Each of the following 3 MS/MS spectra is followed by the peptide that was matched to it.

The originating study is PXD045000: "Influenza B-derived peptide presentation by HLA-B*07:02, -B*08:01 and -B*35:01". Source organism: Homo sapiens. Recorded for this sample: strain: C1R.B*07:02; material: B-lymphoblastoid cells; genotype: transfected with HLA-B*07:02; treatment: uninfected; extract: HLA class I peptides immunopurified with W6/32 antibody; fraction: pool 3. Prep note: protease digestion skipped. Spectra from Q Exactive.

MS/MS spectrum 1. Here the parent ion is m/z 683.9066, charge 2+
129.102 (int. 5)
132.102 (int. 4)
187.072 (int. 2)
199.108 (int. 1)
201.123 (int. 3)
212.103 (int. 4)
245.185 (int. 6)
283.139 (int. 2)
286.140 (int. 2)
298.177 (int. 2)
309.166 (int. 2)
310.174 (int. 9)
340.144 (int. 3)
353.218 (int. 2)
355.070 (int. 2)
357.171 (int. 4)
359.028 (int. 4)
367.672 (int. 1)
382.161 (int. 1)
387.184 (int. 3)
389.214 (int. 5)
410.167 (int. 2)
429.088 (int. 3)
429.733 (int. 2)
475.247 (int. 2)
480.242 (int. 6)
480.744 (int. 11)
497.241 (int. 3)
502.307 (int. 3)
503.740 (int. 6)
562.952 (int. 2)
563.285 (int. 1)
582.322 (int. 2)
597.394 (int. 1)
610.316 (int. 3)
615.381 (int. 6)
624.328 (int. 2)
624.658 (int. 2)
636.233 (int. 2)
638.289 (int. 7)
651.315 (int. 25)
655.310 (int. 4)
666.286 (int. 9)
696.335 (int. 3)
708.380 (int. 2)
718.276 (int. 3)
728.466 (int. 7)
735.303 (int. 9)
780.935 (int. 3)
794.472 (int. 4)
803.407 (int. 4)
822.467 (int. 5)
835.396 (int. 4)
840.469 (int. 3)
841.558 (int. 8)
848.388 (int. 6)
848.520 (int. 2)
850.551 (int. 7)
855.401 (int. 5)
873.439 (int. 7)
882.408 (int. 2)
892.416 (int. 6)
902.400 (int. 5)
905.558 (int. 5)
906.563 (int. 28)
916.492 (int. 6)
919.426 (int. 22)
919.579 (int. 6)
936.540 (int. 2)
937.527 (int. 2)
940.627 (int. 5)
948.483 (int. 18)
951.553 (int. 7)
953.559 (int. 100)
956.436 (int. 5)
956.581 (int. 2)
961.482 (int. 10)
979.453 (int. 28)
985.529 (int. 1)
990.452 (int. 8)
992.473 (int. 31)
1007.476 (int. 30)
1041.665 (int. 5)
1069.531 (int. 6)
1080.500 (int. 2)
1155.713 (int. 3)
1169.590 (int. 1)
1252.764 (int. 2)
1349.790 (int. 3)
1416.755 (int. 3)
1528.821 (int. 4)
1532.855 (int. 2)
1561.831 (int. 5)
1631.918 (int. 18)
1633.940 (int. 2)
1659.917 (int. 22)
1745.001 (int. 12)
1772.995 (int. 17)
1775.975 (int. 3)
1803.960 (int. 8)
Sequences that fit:
* NPNTVIILIGNKA [high]
Theoretical neutral mass: 1365.7980 Da
Backbone bonds with an ion: 8 of 12
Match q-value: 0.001
Organism: Homo sapiens
Observed mass: 1365.799 Da
Peak identities: {"201.12": "y2-NH3", "212.10": "b2", "389.21": "y4", "410.17": "b4-NH3", "615.38": "y6", "728.47": "y7", "841.56": "y8", "940.63": "y9", "1041.67": "y10", "1155.71": "y11", "1252.76": "y12"}

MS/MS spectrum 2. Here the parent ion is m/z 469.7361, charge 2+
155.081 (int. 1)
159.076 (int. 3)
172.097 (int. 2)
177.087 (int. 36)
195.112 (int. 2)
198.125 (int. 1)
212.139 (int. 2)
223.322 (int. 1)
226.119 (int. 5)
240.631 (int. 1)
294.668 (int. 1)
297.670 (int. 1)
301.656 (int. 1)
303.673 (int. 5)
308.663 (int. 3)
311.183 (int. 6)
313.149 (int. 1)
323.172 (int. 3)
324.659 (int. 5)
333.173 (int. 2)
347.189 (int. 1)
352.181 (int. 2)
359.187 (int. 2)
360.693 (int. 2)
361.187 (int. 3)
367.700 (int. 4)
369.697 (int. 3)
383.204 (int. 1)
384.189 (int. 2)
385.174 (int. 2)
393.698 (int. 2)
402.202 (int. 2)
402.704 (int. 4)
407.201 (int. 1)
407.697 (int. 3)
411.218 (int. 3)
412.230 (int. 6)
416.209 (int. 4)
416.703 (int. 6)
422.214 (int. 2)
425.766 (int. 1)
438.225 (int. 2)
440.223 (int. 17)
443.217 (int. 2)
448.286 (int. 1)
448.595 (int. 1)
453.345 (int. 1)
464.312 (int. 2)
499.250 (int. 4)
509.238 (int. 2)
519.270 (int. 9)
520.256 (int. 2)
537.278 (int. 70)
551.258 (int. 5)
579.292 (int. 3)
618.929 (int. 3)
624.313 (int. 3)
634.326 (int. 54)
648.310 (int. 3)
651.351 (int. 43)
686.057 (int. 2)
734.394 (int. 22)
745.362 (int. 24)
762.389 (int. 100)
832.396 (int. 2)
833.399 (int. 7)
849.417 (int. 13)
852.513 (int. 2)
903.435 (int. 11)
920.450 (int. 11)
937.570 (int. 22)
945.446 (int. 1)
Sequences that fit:
* GPREPPQSA [very high]
Theoretical neutral mass: 937.4617 Da
Backbone bonds with an ion: 7 of 8
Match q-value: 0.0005
Organism: Homo sapiens
Observed mass: 937.458 Da
Peak identities: {"155.08": "b2", "159.08": "y2-H2O", "177.09": "y2", "195.11": "internal-PP", "198.13": "internal-PQ-CO", "226.12": "internal-PQ", "308.66": "b6-H2O^2", "311.18": "b3", "313.15": "internal-PQS", "323.17": "internal-PPQ", "383.20": "internal-PRE", "384.19": "y4-H2O", "385.17": "y4-NH3", "402.20": "y4", "412.23": "a4", "416.21": "b8-H2O^2", "416.70": "b8-NH3^2", "422.21": "b4-H2O", "440.22": "b4", "499.25": "y5", "519.27": "b5-H2O", "520.26": "b5-NH3", "537.28": "b5", "634.33": "b6", "734.39": "a7", "745.36": "b7-NH3", "762.39": "b7", "832.40": "b8-NH3", "849.42": "b8"}

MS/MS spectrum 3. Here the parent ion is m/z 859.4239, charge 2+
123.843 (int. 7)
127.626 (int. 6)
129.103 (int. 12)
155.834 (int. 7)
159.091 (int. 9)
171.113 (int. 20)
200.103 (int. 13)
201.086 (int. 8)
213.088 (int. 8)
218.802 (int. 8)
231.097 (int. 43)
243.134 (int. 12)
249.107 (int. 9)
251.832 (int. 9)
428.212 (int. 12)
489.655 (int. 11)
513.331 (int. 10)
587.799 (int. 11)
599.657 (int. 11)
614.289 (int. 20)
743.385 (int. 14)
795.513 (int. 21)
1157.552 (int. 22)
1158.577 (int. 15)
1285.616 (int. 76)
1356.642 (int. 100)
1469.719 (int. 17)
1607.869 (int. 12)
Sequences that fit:
* VAEQWKTNEAQAIET [very high]
Theoretical neutral mass: 1716.8319 Da
Backbone bonds with an ion: 7 of 14
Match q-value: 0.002
Organism: Homo sapiens
Observed mass: 1716.833 Da
Peak identities: {"159.09": "immonium W", "171.11": "b2", "200.10": "internal-AQ", "201.09": "internal-AE", "231.10": "y2-H2O", "243.13": "internal-IE", "249.11": "y2", "428.21": "b4", "614.29": "b5", "1157.55": "b10", "1285.62": "b11", "1356.64": "b12", "1469.72": "b13"}